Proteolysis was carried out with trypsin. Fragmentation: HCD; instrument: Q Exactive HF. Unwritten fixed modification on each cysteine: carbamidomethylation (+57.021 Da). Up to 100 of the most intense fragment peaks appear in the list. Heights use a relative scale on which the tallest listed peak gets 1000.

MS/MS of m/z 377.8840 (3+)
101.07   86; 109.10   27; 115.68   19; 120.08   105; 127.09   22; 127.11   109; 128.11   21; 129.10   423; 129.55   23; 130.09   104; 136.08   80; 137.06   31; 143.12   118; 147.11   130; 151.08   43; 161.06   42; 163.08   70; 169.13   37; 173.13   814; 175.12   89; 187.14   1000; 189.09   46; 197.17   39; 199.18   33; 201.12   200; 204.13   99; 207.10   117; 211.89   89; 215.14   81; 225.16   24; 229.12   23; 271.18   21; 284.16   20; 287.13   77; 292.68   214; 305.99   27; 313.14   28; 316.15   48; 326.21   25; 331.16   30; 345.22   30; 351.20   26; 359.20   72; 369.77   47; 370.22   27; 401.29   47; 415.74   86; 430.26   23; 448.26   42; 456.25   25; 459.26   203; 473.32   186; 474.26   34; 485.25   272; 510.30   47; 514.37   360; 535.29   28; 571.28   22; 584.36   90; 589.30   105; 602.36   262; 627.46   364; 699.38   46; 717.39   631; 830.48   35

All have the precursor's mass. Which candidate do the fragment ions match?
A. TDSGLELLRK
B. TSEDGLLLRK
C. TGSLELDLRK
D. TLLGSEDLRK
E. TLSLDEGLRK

E = TLSLDEGLRK. Matched b and y ions per candidate: 1 for A, 1 for B, 2 for C, 3 for D and 9 for E.

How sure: 0.99
Identified fragments: 129.10 [y1-H2O] | 130.09 [y1-NH3] | 147.11 [y1] | 173.13 [int. LS-CO] | 187.14 [a2] | 201.12 [int. LS] | 215.14 [b2] | 229.12 [int. LD] | 284.16 [b3-H2O] | 292.68 [y5-H2O++] | 316.15 [int. SLD] | 359.20 [y6++] | 415.74 [y7++] | 456.25 [int. EGLR] | 459.26 [y8++] | 473.32 [y4] | 584.36 [y5-H2O] | 602.36 [y5] | 699.38 [y6-H2O] | 717.39 [y6] | 830.48 [y7]